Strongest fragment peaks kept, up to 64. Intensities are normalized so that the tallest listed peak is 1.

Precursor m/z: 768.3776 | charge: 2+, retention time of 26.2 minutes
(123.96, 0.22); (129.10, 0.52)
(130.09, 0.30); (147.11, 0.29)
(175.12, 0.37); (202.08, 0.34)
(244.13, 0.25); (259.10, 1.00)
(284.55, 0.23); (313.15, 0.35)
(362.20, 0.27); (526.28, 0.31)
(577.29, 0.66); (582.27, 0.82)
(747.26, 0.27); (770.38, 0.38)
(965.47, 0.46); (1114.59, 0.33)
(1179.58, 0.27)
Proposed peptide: SNGVNVQM(ox)ISQGASK
Match probability: 90%
Mods: oxidation on M8; Molecular formula: C61H106N20O24S; Precursor error: -0.2 ppm; Intensity explained: 55%; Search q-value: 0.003; Observed mass: 1534.741 Da; Order not fixed by the main ion series: S1-N2, V4-V6, Q7-I9, S10-Q11, G12-S14
Ion assignments: 259.10: b3, 577.29: y6, 129.10: y1-H2O, 965.47: y9, 202.08: b2, 1114.59: y11-CH4SO, 130.09: y1-NH3, 147.11: y1, 362.20: y4

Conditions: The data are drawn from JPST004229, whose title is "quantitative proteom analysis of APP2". The sample is from Arabidopsis thaliana. enzyme=trypsin. Spectra were recorded on Orbitrap Exploris 480 using HCD fragmentation.